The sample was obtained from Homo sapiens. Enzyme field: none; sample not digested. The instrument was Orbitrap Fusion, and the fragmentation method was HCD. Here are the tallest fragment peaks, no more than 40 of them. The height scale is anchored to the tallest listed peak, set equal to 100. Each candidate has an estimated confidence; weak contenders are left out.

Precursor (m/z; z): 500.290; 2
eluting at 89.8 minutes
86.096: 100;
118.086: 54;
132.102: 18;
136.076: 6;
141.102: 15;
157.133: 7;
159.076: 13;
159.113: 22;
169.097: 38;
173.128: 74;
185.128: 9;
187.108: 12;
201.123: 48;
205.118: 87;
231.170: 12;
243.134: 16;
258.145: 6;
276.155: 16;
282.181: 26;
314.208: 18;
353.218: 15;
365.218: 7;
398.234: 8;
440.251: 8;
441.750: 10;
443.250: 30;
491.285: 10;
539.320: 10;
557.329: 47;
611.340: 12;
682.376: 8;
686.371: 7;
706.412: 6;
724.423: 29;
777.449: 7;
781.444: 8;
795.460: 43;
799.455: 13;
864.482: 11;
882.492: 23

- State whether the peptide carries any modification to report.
  No.

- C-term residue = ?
  Valine, written V.

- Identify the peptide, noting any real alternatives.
  SLLEPALASV
Estimated confidence: 99%

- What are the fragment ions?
  118.086: y1, 205.118: y2, 276.155: y3, 557.329: y6, 686.371: y7, 799.455: y8, 201.123: b2, 314.208: b3, 443.250: b4, 611.340: b6, 724.423: b7, 795.460: b8, 882.492: b9, 187.108: y2-H2O, 258.145: y3-H2O, 539.320: y6-H2O, 781.444: y8-H2O, 706.412: b7-H2O, 777.449: b8-H2O, 864.482: b9-H2O, 173.128: a2, 491.285: precursor-H2O++, 141.102: internal-PA-CO, 157.133: internal-AL-CO, 159.076: internal-AS, 169.097: internal-PA, 185.128: internal-AL, 243.134: internal-LE, 282.181: internal-PAL, 353.218: internal-PALA, 440.251: internal-PALAS, 86.096: immonium L/I

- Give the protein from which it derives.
  Fidgetin-like protein 1 (FIGNL1, Q6PIW4), residues 128 to 137.

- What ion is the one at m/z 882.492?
  m/z 882.492 corresponds to b9, i.e. the first 9 residues (SLLEPALAS), charge 1+.

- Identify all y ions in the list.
  y1, y2, y3, y6, y7 and y8.

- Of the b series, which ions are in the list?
  b2, b3, b4, b6, b7, b8 and b9.